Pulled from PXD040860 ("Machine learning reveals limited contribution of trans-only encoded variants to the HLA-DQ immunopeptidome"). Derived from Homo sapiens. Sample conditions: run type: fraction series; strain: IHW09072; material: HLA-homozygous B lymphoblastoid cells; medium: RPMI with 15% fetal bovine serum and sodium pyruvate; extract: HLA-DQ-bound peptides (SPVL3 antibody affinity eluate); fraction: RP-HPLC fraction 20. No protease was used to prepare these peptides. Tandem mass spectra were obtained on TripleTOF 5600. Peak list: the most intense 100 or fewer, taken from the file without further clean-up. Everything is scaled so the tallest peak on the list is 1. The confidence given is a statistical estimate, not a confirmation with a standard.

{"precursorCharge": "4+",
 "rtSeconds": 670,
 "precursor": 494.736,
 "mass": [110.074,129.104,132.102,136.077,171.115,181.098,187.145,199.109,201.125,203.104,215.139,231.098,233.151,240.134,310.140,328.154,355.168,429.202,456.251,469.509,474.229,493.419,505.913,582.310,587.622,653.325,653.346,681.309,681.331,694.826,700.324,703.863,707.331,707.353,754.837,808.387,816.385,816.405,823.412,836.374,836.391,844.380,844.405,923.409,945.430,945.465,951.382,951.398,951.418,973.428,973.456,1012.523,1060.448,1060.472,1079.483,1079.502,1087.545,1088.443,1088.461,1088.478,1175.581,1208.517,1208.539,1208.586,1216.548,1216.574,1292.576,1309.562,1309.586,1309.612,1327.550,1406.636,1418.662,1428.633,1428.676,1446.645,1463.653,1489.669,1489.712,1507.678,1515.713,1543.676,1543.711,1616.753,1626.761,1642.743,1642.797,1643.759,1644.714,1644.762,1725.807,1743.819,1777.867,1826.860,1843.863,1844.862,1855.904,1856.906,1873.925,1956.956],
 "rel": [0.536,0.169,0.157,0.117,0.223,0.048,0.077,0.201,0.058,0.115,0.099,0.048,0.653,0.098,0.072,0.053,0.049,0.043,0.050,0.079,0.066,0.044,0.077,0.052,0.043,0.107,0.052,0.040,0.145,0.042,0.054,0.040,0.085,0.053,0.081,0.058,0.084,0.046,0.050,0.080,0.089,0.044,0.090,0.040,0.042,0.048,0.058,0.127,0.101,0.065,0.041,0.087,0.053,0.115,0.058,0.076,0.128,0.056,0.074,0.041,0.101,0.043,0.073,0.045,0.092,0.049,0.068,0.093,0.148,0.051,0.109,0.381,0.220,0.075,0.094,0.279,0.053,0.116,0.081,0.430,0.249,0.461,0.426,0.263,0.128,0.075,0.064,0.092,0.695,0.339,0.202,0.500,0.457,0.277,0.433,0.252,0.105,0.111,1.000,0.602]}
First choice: TPTEKDEYACRVNHVTL, very likely
Mods: none | Calculated monoisotopic mass: 1974.9469 Da | Intensity explained: 35% | Source protein: Beta-2-microglobulin (B2M, P61769) | Protein positions: 91-107 | Organism: Homo sapiens | Precursor neutral mass: 1974.915 Da | Residues the ladder does not order: T1-P2, T3-E4, K5-E7, A9-N13
Assigned peaks: 110.074 H immonium, 132.102 y1, 136.077 Y immonium, 171.115 a2, 181.098 b2-H2O, 199.109 b2, 215.139 y2-H2O, 233.151 y2, 328.154 b6-NH3²⁺, 429.202 b4, 456.251 internal PTEK, 474.229 internal TEKD, 700.324 internal PTEKDE, 1012.523 y9, 1175.581 y10, 1489.669 b13-H2O, 1507.678 b13, 1616.753 a14, 1626.761 b14-H2O, 1644.762 b14, 1725.807 b15-H2O, 1743.819 b15, 1777.867 y15, 1826.860 b16-H2O